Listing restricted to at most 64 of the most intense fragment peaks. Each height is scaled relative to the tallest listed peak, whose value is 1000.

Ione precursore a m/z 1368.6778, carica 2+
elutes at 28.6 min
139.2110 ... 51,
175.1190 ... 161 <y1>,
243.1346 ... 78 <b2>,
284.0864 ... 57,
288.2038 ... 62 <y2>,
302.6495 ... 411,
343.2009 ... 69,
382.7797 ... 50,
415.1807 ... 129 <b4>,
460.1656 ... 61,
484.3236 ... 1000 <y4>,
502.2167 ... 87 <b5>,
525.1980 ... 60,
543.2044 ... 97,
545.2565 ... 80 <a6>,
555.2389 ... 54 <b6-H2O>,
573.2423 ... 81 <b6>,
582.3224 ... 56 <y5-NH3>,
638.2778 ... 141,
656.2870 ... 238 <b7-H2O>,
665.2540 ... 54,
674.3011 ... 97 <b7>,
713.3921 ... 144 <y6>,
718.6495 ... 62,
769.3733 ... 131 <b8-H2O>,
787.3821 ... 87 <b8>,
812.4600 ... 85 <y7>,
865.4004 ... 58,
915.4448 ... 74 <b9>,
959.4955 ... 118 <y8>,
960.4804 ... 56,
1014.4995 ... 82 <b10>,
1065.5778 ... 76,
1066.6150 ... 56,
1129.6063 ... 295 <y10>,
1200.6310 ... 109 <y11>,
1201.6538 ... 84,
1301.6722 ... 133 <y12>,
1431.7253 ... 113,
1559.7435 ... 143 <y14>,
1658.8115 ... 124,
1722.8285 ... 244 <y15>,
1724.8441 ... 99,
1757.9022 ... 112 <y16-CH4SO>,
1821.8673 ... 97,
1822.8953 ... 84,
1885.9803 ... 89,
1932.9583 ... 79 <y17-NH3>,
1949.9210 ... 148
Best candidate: LEGDSATIQVYEETAGLM(+15.99)VNDPVLR (99%)
Mods: oxidation on M18; Elemental formula: C117H190N30O43S; Monoisotopic mass: 2735.3324 Da; Cleavages seen: 18 of 24; Source protein: V-type proton ATPase catalytic subunit A (LOC100842214, I1GVU2); Residues: 58-82; Species: Brachypodium distachyon; Neutral mass: 2735.341 Da

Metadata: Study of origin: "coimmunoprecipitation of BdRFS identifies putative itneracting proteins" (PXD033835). Material from Brachypodium distachyon was analysed. Recorded for this sample: material: leaf; health: healthy; extract: co-immunoprecipitation eluate, in-gel trypsin digest. The digest was prepared with trypsin. The peptide ions were fragmented by HCD; the mass spectrometer was Q Exactive HF.